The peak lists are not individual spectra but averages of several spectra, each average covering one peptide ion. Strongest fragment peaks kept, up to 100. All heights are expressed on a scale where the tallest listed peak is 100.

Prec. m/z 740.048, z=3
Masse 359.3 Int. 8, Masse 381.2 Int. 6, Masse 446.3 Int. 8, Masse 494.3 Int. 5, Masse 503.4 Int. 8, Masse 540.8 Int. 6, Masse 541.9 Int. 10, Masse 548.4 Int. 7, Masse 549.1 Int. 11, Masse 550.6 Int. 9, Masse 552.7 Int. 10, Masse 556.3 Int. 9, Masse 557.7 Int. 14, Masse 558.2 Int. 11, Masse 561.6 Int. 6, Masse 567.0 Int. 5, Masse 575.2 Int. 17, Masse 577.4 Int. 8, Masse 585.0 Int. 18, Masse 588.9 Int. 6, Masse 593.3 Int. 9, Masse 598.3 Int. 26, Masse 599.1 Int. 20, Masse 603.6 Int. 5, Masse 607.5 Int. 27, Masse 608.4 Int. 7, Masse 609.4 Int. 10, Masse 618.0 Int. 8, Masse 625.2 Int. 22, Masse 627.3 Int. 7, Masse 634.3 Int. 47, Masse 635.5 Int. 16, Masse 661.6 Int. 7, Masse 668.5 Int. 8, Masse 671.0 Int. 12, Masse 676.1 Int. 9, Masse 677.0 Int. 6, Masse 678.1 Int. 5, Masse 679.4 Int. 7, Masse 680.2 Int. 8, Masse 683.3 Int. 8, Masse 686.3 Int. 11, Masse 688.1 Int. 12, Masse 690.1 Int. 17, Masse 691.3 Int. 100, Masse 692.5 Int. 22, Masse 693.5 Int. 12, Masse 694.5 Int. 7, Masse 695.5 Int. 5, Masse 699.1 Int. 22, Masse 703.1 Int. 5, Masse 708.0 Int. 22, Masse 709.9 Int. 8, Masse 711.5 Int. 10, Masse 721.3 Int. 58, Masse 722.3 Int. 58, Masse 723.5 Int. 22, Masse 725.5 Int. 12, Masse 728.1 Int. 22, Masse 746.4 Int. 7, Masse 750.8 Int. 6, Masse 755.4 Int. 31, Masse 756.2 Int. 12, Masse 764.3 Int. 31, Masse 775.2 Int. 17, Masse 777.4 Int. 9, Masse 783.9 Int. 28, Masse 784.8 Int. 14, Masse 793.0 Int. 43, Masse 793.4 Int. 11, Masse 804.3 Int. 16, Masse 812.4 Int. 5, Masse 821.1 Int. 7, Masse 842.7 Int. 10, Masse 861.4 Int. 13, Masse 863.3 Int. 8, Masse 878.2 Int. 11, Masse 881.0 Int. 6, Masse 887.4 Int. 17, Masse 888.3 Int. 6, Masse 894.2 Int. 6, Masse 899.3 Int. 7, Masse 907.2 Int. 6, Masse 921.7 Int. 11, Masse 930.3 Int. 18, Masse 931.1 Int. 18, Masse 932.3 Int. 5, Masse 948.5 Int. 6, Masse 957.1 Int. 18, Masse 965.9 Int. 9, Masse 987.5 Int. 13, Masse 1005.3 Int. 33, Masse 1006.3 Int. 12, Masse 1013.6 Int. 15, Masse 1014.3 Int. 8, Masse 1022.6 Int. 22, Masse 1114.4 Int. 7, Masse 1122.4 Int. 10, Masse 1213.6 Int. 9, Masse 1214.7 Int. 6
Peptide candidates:
1. YIHVSELGNTVGSGIGGMSALR (confidence 99%)
Molecular formula: C95H156N28O31S
Calculated monoisotopic mass: 2217.1212 Da
Bond coverage: 13 of 21
Taxon: Schizosaccharomyces pombe
Fragment annotation: 359.3 [y3] | 446.3 [y4] | 577.4 [y5] | 634.3 [y6] | 691.3 [y7] | 804.3 [y8] | 861.4 [y9] | 948.5 [y10] | 1005.3 [y11] | 503.4 [y11++] | 552.7 [y12++] | 899.3 [b8] | 1114.4 [b10] | 557.7 [b10++] | 1213.6 [b11] | 607.5 [b11++] | 679.4 [b13++] | 708.0 [b14++] | 764.3 [b15++] | 793.0 [b16++] | 965.9 [b20++] | 1022.6 [b21++] | 755.4 [b15-H2O++] | 957.1 [b20-H2O++] | 930.3 [b19++ or y10-H2O] | 1013.6 [b9 or b21-H2O++] | 1006.3 [y11 iso1] | 1214.7 [b11 iso1]

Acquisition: Sample: Schizosaccharomyces pombe. Peptide fragmentation: CID. Fragments were measured at unit resolution, so match them within 0.5 m/z.